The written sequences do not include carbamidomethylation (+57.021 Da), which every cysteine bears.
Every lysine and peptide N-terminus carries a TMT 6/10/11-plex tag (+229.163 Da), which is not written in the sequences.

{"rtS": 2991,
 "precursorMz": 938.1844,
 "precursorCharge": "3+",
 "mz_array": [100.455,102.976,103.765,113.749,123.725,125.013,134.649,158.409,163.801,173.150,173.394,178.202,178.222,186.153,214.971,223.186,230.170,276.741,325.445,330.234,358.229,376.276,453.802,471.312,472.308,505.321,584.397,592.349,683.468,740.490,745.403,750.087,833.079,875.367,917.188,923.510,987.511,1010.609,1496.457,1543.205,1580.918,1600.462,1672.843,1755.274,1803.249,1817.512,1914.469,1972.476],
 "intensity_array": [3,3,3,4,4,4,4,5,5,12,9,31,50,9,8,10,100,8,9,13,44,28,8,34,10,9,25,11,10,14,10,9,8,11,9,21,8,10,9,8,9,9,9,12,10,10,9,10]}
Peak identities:
230.17,whole tag
358.23,b1
471.31,b2
376.28,y1
584.40,b3
923.51,y6
740.49,b5
330.23,a1
592.35,y3
683.47,b4
505.32,y2
987.51,y13 2+
Call: QLIVGVNKM(ox)DSTEPAYSEK
Reliability: 0.99
Modifications: oxidation on M9
Calculated monoisotopic mass: 2811.5297 Da
Mass error: +0.6 ppm
Matched intensity: 48%
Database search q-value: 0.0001
Measured neutral mass: 2811.531 Da
Residues the ladder does not order: N7-E13, P14-Y16

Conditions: The material is from Mus musculus. The sample: run type: fraction series; material: tibialis anterior muscle. The enzyme used for digestion was trypsin. Mass spectrometer: LTQ Orbitrap Elite. Fragmentation method: HCD.